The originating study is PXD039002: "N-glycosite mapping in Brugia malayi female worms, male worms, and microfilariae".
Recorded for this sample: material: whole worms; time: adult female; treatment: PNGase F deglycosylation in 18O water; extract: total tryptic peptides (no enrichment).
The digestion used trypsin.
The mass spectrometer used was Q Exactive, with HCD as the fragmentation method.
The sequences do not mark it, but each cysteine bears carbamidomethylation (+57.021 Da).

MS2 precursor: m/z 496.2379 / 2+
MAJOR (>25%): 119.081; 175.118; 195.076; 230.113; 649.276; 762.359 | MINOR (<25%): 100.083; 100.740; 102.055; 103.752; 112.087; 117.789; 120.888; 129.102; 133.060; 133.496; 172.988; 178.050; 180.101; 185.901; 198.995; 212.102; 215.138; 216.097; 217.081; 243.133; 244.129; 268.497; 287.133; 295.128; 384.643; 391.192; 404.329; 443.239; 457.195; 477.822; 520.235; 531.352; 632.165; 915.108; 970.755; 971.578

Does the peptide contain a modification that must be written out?
None to report.

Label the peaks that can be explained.
Imm-E (102.055), Imm-R-NH3 (112.087), y1 (175.118), b2-H2O (212.102), internal-LE-CO (215.138), internal-ES (217.081), b2 (230.113), internal-LE (243.133), y2-NH3 (287.133), y3 (391.192), y4 (520.235), y5 (649.276), y6 (762.359)

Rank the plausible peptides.
TQLEESER (99%)

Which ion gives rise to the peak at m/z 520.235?
Peak at m/z 520.235, assigned y4: the last 4 residues (ESER), charge 1+.

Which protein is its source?
Myosin heavy chain, nonmuscle type 1, putative (Bma-nmy-1, A0A4E9EPB8), residues 1494 to 1501.

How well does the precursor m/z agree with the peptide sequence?
We calculate m/z 496.2382, so the error is -0.6 ppm.